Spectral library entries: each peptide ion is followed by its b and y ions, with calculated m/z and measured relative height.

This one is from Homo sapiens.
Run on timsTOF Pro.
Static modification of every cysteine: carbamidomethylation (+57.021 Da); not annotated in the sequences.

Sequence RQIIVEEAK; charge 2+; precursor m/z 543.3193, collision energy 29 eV
m=218.150 h=78 "y2+"
m=347.193 h=76 "y3+"
m=398.251 h=55 "b3+"
m=575.304 h=65 "y5+"
m=610.404 h=100 "b5+"
m=739.446 h=65 "b6+"
m=801.472 h=91 "y7+"
m=868.489 h=49 "b7+"
m=929.530 h=93 "y8+"
m=939.526 h=90 "b8+"

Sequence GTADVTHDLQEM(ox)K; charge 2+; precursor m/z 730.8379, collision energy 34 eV
m=294.148 h=83 "y2+"
m=345.140 h=82 "b4+"
m=423.191 h=92 "y3+"
m=444.209 h=76 "b5+"
m=545.257 h=63 "b6+"
m=551.249 h=84 "y4+"
m=664.333 h=100 "y5+"
m=682.315 h=47 "b7+"
m=779.360 h=76 "y6+"
m=797.342 h=50 "b8+"
m=910.427 h=58 "b9+"
m=916.419 h=56 "y7+"
m=1017.467 h=38 "y8+"
m=1038.485 h=28 "b10+"
m=1116.535 h=56 "y9+"
m=1167.528 h=88 "b11+"
m=1231.562 h=56 "y10+"

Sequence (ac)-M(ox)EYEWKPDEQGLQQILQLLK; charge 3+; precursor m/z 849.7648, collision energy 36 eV
m=319.096 h=65 "b2+"
m=373.281 h=36 "y3+"
m=428.287 h=59 "y7++"
m=482.159 h=38 "b3+"
m=492.316 h=100 "y8++"
m=501.340 h=72 "y4+"
m=577.369 h=86 "y10++"
m=611.202 h=34 "b4+"
m=614.424 h=62 "y5+"
m=726.293 h=53 "b11++"
m=727.508 h=35 "y6+"
m=811.959 h=55 "y14++"
m=846.864 h=56 "b13++"
m=855.566 h=71 "y7+"
m=876.007 h=40 "y15++"
m=967.435 h=44 "b15++"
m=969.046 h=70 "y16++"
m=983.625 h=19 "y8+"
m=1137.456 h=42 "b8+"
m=1179.621 h=75 "y19++"

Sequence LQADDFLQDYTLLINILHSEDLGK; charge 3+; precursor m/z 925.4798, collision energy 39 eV
m=242.150 h=25 "b2+"
m=313.187 h=80 "b3+"
m=317.218 h=44 "y3+"
m=393.193 h=32 "y7++"
m=428.214 h=100 "b4+"
m=432.245 h=15 "y4+"
m=449.735 h=45 "y8++"
m=506.277 h=47 "y9++"
m=543.241 h=19 "b5+"
m=561.288 h=34 "y5+"
m=563.299 h=29 "y10++"
m=619.841 h=36 "y11++"
m=648.320 h=89 "y6+"
m=676.383 h=45 "y12++"
m=690.309 h=51 "b6+"
m=783.448 h=51 "y14++"
m=785.379 h=61 "y7+"
m=803.393 h=40 "b7+"
m=864.980 h=37 "y15++"
m=898.463 h=6 "y8+"
m=922.494 h=43 "y16++"
m=931.452 h=64 "b8+"
m=986.523 h=50 "y17++"
m=1011.547 h=39 "y9+"
m=1043.065 h=17 "y18++"
m=1046.479 h=18 "b9+"
m=1107.576 h=15 "b19++"
m=1116.599 h=69 "y19++"
m=1125.590 h=11 "y10+"
m=1174.113 h=36 "y20++"
m=1229.610 h=31 "b21++"
m=1231.626 h=65 "y21++"
m=1238.674 h=24 "y11+"
m=1267.145 h=21 "y22++"
m=1310.590 h=23 "b11+"
m=1351.758 h=11 "y12+"
m=1423.674 h=6 "b12+"
m=1565.890 h=14 "y14+"

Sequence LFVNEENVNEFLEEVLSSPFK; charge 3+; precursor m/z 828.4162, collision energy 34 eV
m=391.234 h=82 "y3+"
m=453.750 h=67 "y8++"
m=478.266 h=82 "y4+"
m=565.298 h=58 "y5+"
m=603.314 h=61 "b5+"
m=648.348 h=100 "y11++"
m=678.382 h=37 "y6+"
m=732.356 h=76 "b6+"
m=777.451 h=93 "y7+"
m=945.468 h=99 "b8+"
m=1035.536 h=51 "y9+"
m=1148.620 h=31 "y10+"

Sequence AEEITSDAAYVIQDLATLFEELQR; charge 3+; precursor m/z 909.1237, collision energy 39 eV
m=303.178 h=64 "y2+"
m=330.130 h=58 "b3+"
m=416.262 h=55 "y3+"
m=443.214 h=76 "b4+"
m=544.261 h=87 "b5+"
m=545.304 h=53 "y4+"
m=553.796 h=70 "y9++"
m=631.293 h=30 "b6+"
m=674.347 h=69 "y5+"
m=788.422 h=100 "y13++"
m=821.415 h=43 "y6+"
m=888.395 h=43 "b9+"
m=919.488 h=57 "y15++"
m=934.499 h=51 "y7+"
m=1035.547 h=31 "y8+"
m=1051.458 h=38 "b10+"
m=1106.584 h=49 "y9+"
m=1150.526 h=21 "b11+"
m=1263.610 h=50 "b12+"
m=1334.695 h=43 "y11+"

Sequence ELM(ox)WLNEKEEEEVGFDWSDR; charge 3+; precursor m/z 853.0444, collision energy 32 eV
m=377.178 h=27 "y3+"
m=390.169 h=14 "b3+"
m=413.180 h=36 "y6++"
m=491.225 h=100 "y8++"
m=563.257 h=22 "y4+"
m=576.249 h=21 "b4+"
m=678.284 h=27 "y5+"
m=689.333 h=20 "b5+"
m=788.845 h=36 "b12++"
m=813.358 h=31 "y13++"
m=825.353 h=18 "y6+"
m=838.380 h=32 "b13++"
m=866.890 h=30 "b14++"
m=882.374 h=26 "y7+"
m=981.442 h=17 "y8+"
m=991.442 h=23 "y16++"
m=1084.482 h=35 "y17++"
m=1239.528 h=24 "y10+"

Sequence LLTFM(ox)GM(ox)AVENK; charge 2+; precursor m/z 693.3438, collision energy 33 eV
m=328.223 h=55 "b3+"
m=390.198 h=66 "y3+"
m=489.267 h=100 "y4+"
m=764.361 h=59 "y7+"
m=826.384 h=30 "b7+"
m=897.421 h=33 "b8+"
m=911.396 h=52 "y8+"
m=996.489 h=43 "b9+"
m=1058.464 h=17 "y9+"
m=1159.512 h=71 "y10+"

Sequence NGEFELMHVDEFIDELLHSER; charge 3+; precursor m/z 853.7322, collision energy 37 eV
m=301.114 h=60 "b3+"
m=391.194 h=78 "y3+"
m=448.183 h=60 "b4+"
m=528.253 h=99 "y4+"
m=529.242 h=42 "b9++"
m=556.291 h=47 "y9++"
m=577.225 h=52 "b5+"
m=629.825 h=73 "y10++"
m=641.337 h=40 "y5+"
m=651.277 h=77 "b11++"
m=690.309 h=37 "b6+"
m=724.811 h=91 "b12++"
m=751.860 h=61 "y12++"
m=754.421 h=17 "y6+"
m=801.394 h=79 "y13++"
m=838.867 h=99 "b14++"
m=869.923 h=71 "y14++"
m=883.463 h=65 "y7+"
m=935.444 h=93 "y15++"
m=958.409 h=35 "b8+"
m=959.930 h=56 "b16++"
m=991.986 h=52 "y16++"
m=998.490 h=29 "y8+"
m=1057.477 h=100 "b9+"
m=1130.041 h=25 "y18++"
m=1172.504 h=34 "b10+"
m=1193.039 h=33 "b20++"
m=1223.073 h=52 "y20++"
m=1301.547 h=14 "b11+"
m=1448.615 h=30 "b12+"

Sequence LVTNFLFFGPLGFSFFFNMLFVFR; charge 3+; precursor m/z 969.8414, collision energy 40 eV
m=575.319 h=87 "b5+"
m=688.403 h=67 "b6+"
m=835.471 h=60 "b7+"
m=963.492 h=30 "y16++"
m=1037.026 h=100 "y17++"
m=1110.561 h=74 "y18++"
m=1167.103 h=71 "y19++"

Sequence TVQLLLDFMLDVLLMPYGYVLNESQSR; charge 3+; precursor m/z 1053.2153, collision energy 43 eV
m=442.266 h=39 "b4+"
m=555.350 h=76 "b5+"
m=706.844 h=77 "y12++"
m=720.327 h=100 "y6+"
m=783.461 h=46 "b7+"
m=833.411 h=39 "y7+"
m=930.529 h=76 "b8+"
m=1095.543 h=8 "y9+"
m=1174.654 h=35 "b10+"